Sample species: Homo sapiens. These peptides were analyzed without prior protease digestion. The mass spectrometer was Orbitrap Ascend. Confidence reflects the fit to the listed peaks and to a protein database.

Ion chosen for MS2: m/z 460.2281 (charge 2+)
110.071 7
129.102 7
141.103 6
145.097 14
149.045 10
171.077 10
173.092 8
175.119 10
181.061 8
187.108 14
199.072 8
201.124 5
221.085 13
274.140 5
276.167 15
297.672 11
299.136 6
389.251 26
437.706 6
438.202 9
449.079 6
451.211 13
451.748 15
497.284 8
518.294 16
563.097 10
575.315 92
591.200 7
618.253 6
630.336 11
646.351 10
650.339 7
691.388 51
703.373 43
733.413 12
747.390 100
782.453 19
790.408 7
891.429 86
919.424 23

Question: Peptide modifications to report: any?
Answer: No reportable modification.

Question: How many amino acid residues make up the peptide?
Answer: Peptide length = 9 residues.

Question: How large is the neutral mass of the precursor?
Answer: 918.442 Da, obtained as 2 × (m/z − 1.00728).

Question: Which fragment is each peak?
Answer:
- y1, 175.119
- y2, 276.167
- y3, 389.251
- y4, 518.294
- y5, 575.315
- y6, 646.351
- y7, 703.373
- y8, 790.408
- b2-18, 199.072

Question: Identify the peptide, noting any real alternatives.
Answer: ESGAGELTR, confident, 99%

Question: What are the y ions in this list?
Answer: y1, y2, y3, y4, y5, y6, y7 and y8.